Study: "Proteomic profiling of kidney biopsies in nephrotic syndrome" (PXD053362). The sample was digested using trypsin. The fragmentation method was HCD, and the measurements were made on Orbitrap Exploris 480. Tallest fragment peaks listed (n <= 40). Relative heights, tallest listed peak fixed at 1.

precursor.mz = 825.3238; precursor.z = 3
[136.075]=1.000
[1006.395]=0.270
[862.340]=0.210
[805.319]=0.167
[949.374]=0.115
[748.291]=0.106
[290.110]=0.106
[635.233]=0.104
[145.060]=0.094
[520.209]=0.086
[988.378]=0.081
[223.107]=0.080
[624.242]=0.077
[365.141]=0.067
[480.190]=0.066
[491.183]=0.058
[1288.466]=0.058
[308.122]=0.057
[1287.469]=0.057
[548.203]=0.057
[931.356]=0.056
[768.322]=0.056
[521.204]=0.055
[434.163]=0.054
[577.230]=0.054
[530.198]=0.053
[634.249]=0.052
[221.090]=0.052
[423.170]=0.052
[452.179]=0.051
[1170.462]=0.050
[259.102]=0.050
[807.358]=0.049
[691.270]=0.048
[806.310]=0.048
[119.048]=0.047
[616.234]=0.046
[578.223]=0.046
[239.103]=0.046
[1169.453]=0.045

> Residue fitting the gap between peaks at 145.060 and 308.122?
Gap of 163.062 observed, consistent with residue mass 163.063 for tyrosine (Y).

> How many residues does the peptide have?
Number of residues: 30.

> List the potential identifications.
#1 GSYGSGGSSYGSGGGSYGSGGGGGGHGSYG - confident, 99%

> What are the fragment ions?
ion	m/z
imm(Y)	136.075
b2	145.060
y2-H2O	221.090
y2	239.103
int GSGG	259.102
b3-H2O	290.110
b3	308.122
b4	365.141
b5-H2O	434.163
b5	452.179
b6-H2O	491.183
y5	520.209
b7-H2O	548.203
y6	577.230
y7-H2O	616.234
y7	634.249
b8-H2O	635.233
y8	691.270
y9	748.291
y10	805.319
y29³⁺	806.310
y11	862.340
y12-H2O	931.356
y12	949.374
y13-H2O	988.378
y13	1006.395
y14	1169.453
y14 13C	1170.462
b16-H2O	1287.469
b16-H2O 13C	1288.466